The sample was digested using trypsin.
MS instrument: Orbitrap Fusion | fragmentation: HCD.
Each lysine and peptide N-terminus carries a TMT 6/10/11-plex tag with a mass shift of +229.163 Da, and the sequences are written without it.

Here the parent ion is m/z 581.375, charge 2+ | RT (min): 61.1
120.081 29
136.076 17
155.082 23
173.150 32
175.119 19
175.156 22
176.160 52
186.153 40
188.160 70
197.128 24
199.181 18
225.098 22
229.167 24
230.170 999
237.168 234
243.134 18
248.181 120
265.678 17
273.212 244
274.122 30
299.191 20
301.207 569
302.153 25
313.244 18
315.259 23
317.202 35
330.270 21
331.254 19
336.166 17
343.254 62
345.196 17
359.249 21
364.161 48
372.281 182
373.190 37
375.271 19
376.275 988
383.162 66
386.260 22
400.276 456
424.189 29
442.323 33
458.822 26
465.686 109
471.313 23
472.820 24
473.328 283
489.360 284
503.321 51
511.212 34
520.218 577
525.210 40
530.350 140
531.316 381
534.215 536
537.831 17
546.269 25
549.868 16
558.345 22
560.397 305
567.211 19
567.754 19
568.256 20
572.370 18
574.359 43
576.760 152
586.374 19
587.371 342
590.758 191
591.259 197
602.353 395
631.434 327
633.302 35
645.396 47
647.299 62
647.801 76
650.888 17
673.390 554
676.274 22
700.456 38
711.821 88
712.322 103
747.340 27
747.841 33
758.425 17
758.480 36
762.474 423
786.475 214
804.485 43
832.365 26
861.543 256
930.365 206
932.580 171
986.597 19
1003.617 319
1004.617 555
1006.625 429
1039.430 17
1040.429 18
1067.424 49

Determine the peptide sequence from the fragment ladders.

Charge 2+ and m/z 581.375 put the neutral mass of the precursor at 1160.735 Da.

From the C-terminus, the y series, with water plus one proton (19.018) as its origin:
y1 376.275: +357.257 = K(+229.16)
y2 489.360: +113.085 = L/I
y3 560.397: +71.037 = A
y4 631.434: +71.037 = A
y5 762.474: +131.040 = M
y6 861.543: +99.069 = V
Step from the last y ion to MH+: 300.20 = A with the terminal +229.16

From the N-terminus, the b series, with one proton (1.007) as its origin:
b1 301.207: +300.200 = A with the terminal +229.16
b2 400.276: +99.069 = V
b3 531.316: +131.040 = M
b4 602.353: +71.037 = A
b5 673.390: +71.037 = A
b6 786.475: +113.085 = L/I
MH+ minus water minus the last b ion: 357.26 = K(+229.16)

Match: AVMAAIK, calculated mass 1160.736 Da. Caveat: nothing in these steps tells L from I.

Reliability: firm
Peak identities:
ion	m/z
y1	376.275
y2	489.360
y3	560.397
y4	631.434
y5	762.474
y6	861.543
b1	301.207
b2	400.276
b3	531.316
b4	602.353
b5	673.390
b6	786.475
y1-NH3	359.249
a1	273.212
a2	372.281
a3	503.321
a4	574.359
a5	645.396
a6	758.480
p-H2O^2	572.370
internal MAA	274.122
internal VMA	302.153
internal VMAA	373.190
whole tag	230.170